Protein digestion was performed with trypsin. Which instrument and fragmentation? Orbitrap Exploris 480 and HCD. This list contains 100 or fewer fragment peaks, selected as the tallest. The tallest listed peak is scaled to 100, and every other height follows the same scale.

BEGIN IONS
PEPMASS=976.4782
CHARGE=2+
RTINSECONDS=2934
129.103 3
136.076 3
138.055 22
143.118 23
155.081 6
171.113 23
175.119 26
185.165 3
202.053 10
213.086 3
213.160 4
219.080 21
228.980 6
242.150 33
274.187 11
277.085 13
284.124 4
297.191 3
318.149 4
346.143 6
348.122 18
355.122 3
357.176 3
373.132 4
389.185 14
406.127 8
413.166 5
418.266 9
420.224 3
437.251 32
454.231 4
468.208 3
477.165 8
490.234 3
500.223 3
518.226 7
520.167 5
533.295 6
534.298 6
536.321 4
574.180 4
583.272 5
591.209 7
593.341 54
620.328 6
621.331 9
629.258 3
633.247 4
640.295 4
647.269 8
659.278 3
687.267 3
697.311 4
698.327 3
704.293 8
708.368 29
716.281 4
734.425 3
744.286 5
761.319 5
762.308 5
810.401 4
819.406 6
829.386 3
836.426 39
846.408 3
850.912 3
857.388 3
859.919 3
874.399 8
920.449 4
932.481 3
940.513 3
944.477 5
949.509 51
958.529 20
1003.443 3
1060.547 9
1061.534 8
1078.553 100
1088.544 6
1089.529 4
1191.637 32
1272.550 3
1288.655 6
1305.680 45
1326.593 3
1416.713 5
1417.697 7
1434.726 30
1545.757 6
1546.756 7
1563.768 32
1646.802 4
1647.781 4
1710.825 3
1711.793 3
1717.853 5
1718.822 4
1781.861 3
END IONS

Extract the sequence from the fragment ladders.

Neutral mass 1950.942 Da (precursor m/z 976.4782, 2+).

y ions in order from the C-terminus, measured from water plus a proton (19.018):
y1 175.119: +156.101 = R
y2 274.187: +99.068 = V
y3 437.251: +163.064 = Y
y4 536.321: +99.070 = V
y5 593.341: +57.020 = G
y6 708.368: +115.027 = D
y7 836.426: +128.058 = Q
y8 949.509: +113.083 = L/I
y9 1078.553: +129.044 = E
y10 1191.637: +113.084 = L/I
y11 1305.680: +114.043 = N
y12 1434.726: +129.046 = E
y13 1563.768: +129.042 = E
MH+ - last y ion: 388.18 = a stretch that the mass alone does not identify

Series: b; read from: N-terminus; start: a proton (1.007):
b2 171.113: +170.106 = a gap that may be A + V, or G + L/I (this step gives no order)
b3 242.150: +71.037 = A
b4 389.185: +147.035 = M(+15.99)
b5 518.226: +129.041 = E
b6 647.269: +129.043 = E
b7 761.319: +114.050 = N
b8 874.399: +113.080 = L/I
b9 1003.443: +129.044 = E

Reading, N- to C-terminus: [170.106 Da]AM[+15.9949]EENLELQDGVYVR (unresolved stretches are given as masses). Read L as L or I.

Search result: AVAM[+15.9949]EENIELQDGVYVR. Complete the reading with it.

AV accounts for the 170.106 gap (calc. 170.106).
The peptide's calculated mass is 1950.936 Da.

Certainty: near certain
Assignments: 136.076 imm Y; 143.118 a(2); 171.113 b(2); 175.119 y(1); 219.080 int(AM[+15.9949]); 242.150 b(3); 274.187 y(2); 277.085 int(M[+15.9949]E); 318.149 int(VAM[+15.9949]); 348.122 int(AM[+15.9949]E); 357.176 int(ENI); 389.185 b(4); 406.127 int(M[+15.9949]EE); 420.224 y(3)-NH3; 437.251 y(3); 454.231 b(5)-CH4SO; 477.165 int(AM[+15.9949]EE); 490.234 a(5); 500.223 b(5)-H2O; 518.226 b(5); 520.167 int(M[+15.9949]EEN); 536.321 y(4); 583.272 b(6)-CH4SO; 593.341 y(5); 629.258 b(6)-H2O; 647.269 b(6); 697.311 b(7)-CH4SO; 708.368 y(6); 744.286 b(7)-NH3; 761.319 b(7); 810.401 b(8)-CH4SO; 819.406 y(7)-NH3; 836.426 y(7); 846.408 a(8); 874.399 b(8); 932.481 y(8)-NH3; 944.477 prec-CH4SO 2+; 949.509 y(8); 1003.443 b(9); 1060.547 y(9)-H2O; 1061.534 y(9)-NH3; 1078.553 y(9); 1191.637 y(10); 1288.655 y(11)-NH3; 1305.680 y(11); 1416.713 y(12)-H2O; 1417.697 y(12)-NH3; 1434.726 y(12); 1545.757 y(13)-H2O; 1546.756 y(13)-H2O iso1; 1563.768 y(13); 1646.802 y(14)-CH4SO